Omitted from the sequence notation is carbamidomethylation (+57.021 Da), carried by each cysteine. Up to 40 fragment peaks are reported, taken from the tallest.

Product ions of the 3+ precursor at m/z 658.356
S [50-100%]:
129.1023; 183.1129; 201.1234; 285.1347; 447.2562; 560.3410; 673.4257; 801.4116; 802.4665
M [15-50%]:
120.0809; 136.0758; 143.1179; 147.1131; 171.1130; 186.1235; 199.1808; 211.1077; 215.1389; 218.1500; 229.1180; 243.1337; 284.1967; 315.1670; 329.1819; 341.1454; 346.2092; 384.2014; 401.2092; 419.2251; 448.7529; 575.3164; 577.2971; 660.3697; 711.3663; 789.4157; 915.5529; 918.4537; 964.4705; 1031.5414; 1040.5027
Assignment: EVEGKSVQSNLELLTQAK - 0.99
Monoisotopic mass: 1972.0477 Da
Explained intensity: 53%
Backbone bonds with an ion: 9 of 17
Ions assigned:
  129.1023 y1-H2O
  147.1131 y1
  186.1235 int(GK)
  201.1234 a2
  211.1077 b2-H2O
  215.1389 int(LT)
  218.1500 y2
  229.1180 b2
  243.1337 int(LE)
  315.1670 int(EGK)
  329.1819 y3-NH3
  346.2092 y3
  447.2562 y4
  560.3410 y5
  577.2971 b11-H2O²⁺
  673.4257 y6
  711.3663 b7-H2O
  802.4665 y7
  915.5529 y8
  1040.5027 b10-H2O

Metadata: Conditions of this sample: run type: standard. The data were collected using HCD fragmentation. The peptides are synthetic standards.